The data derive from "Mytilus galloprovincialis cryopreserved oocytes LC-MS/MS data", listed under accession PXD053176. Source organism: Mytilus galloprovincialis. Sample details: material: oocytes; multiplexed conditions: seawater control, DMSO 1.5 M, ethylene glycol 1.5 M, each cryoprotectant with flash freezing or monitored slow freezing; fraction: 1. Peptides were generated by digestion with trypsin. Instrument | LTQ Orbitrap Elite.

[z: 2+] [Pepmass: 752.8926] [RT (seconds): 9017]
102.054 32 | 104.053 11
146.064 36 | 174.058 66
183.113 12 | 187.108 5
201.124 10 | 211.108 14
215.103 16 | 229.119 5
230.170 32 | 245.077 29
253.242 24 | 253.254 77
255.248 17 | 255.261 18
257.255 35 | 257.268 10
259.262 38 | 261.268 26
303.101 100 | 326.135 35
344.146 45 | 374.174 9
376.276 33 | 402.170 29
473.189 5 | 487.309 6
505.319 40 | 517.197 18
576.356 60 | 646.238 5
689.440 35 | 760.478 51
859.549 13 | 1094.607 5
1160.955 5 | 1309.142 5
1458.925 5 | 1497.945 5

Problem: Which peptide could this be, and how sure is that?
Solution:
  [Acetyl]-MEVDEVALAEK[TMT6plex]: high, 99%

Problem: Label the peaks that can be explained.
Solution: b2 = 303.101, b1 = 174.058, y3 = 576.356, y5 = 760.478, int(EVD) = 344.146, y2 = 505.319, a1 = 146.064, int(EVD-H2O) = 326.135, y4 = 689.440, y1 = 376.276, imm(E) = 102.054, intact tag = 230.170, b3 = 402.170, int(DE) = 245.077, b4 = 517.197, int(VD) = 215.103, int(EV-H2O) = 211.108, y6 = 859.549, imm(M) = 104.053, int(EV-CO) = 201.124, a3 = 374.174, y2-H2O = 487.309, int(EV) = 229.119, b5 = 646.238, int(EVDE) = 473.189, int(VD-CO) = 187.108

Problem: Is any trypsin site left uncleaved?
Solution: No missed sites.

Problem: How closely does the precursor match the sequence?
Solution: The theoretical m/z is 752.8920, which gives an error of +0.9 ppm.

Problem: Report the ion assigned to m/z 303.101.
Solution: Ion: b2. m/z: 303.101. Corresponds to the first 2 residues (ME), charge 1+.

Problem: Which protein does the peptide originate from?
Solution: 40S ribosomal protein S15 (MGAL_10B062415, A0A8B6H0Q4), residues 1 to 11.